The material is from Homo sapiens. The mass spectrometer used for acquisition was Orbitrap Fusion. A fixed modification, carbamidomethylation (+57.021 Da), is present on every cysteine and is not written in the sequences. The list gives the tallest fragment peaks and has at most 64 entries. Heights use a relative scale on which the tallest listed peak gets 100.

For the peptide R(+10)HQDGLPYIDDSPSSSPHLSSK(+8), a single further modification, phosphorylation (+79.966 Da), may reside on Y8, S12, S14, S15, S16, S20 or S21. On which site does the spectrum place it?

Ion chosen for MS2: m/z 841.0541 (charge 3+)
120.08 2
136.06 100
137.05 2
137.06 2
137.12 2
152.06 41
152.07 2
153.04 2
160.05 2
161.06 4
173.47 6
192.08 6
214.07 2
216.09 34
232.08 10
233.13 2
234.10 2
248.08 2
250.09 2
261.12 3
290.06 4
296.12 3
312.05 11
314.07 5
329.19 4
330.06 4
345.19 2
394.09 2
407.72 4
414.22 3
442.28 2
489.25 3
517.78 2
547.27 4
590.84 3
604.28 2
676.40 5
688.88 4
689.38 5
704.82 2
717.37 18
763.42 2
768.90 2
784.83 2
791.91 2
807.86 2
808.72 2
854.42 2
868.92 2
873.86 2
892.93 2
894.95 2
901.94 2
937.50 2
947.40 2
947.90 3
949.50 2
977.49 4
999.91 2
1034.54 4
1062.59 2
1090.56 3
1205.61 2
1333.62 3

The modified site is S12, giving R(+10)HQDGLPYIDDS(ph)PSSSPHLSSK(+8). y10++ at 517.78, y9 at 937.50 and y10 at 1034.54 can be matched with the modification on S12, but not with it on S14. Ion(s) y10++ at 517.78, y9 at 937.50 and y10 at 1034.54: match for S12, no match for S15. It is S12, and not Y8, that fits b8++ at 489.25, b8 at 977.49 and b10 at 1205.61.

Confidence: 0.99
Peak identities: y3 = 329.19, y4 = 442.28, y6 = 676.40, y7 = 763.42, y9 = 937.50, y10 = 1034.54, y10++ = 517.78, b4 = 547.27, b5 = 604.28, b6 = 717.37, b7++ = 407.72, b8 = 977.49, b8++ = 489.25, b10 = 1205.61, y1-H2O = 137.12, y13-H3PO4 = 1333.62, a6 = 689.38, a8 = 949.50